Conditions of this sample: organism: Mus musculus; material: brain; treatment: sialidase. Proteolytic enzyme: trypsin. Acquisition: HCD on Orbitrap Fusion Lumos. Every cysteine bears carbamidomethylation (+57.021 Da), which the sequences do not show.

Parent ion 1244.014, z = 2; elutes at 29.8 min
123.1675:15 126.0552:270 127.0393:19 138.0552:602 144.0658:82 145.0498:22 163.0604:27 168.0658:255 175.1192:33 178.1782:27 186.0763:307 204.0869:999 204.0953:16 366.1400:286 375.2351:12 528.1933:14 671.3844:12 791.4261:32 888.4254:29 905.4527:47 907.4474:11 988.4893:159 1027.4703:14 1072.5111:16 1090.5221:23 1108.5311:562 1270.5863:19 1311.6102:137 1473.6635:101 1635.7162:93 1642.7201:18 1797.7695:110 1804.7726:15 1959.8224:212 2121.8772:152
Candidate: AMDN[Glycan:HexNAc3Hex6]VTVR, probability 0.90
PTMs: an N-glycan of composition HexNAc3Hex6 on N4
Formula: C96H163N15O58S
Calculated monoisotopic mass: 2485.9987 Da
Explained intensity: 77%
Bond coverage: 2 of 7
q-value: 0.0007
Order not fixed by the main ion series: A1-V5, T6-V7
Fragment annotation: y1 at 175.1192, y3 at 375.2351, oxonium HexNAc fragment at 138.0552, oxonium HexNAc fragment at 144.0658, oxonium HexNAc-2H2O at 168.0658, oxonium HexNAc-H2O at 186.0763, oxonium HexNAc at 204.0869, oxonium HexHexNAc at 366.1400, oxonium Hex2HexNAc at 528.1933, Y0 at 905.4527, Y1 at 1108.5311, Y2 at 1311.6102, Y3 at 1473.6635, Y4 at 1635.7162, Y5 at 1797.7695